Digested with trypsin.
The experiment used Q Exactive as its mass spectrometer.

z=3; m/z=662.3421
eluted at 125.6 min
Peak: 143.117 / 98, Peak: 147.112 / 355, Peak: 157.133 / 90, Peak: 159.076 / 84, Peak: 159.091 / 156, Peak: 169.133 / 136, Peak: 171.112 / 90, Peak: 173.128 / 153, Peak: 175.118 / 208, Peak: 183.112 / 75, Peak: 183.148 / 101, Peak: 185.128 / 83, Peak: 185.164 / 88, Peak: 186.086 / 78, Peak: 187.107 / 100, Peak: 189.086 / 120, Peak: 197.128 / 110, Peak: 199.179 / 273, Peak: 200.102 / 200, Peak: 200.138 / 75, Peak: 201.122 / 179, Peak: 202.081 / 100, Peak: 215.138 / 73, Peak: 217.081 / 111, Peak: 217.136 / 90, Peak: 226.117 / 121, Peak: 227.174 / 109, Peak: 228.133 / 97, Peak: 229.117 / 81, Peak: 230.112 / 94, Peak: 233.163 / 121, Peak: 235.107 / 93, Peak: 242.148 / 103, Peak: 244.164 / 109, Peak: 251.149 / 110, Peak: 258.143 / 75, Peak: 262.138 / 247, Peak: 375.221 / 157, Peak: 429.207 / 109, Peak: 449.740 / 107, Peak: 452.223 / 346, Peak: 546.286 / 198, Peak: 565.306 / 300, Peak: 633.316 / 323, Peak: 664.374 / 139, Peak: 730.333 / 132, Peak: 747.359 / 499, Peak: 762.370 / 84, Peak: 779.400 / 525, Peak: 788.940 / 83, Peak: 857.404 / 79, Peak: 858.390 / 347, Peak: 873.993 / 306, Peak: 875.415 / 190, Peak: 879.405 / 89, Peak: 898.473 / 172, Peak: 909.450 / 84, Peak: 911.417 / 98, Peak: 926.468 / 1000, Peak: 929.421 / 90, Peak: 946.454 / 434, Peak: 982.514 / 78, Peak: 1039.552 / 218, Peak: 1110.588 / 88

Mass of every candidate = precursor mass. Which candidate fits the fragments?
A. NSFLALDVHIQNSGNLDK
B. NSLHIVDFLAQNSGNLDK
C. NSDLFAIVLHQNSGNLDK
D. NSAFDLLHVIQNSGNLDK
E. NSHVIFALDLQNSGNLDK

It is B, NSLHIVDFLAQNSGNLDK. b and y ions matched to peaks: 9 for A, 16 for B, 9 for C, 9 for D and 9 for E.

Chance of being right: 0.99
Assigned peaks:
y1	147.11
internal LA-CO	157.13
internal SL-CO	173.13
internal SL-H2O	183.11
internal LA	185.13
internal AQ	200.10
internal NL-CO	200.14
internal SL	201.12
b2	202.08
internal NL	228.13
internal LD	229.12
internal LH	251.15
y2	262.14
y3	375.22
y8-H2O²⁺	429.21
b4	452.22
y5	546.29
b5	565.31
y6	633.32
b6	664.37
y7-NH3	730.33
y7	747.36
b7-NH3	762.37
b7	779.40
y8-H2O	857.40
y8-NH3	858.39
y8	875.42
a8	898.47
b8-NH3	909.45
b8	926.47
y9-NH3	929.42
y9	946.45
b9	1039.55
b10	1110.59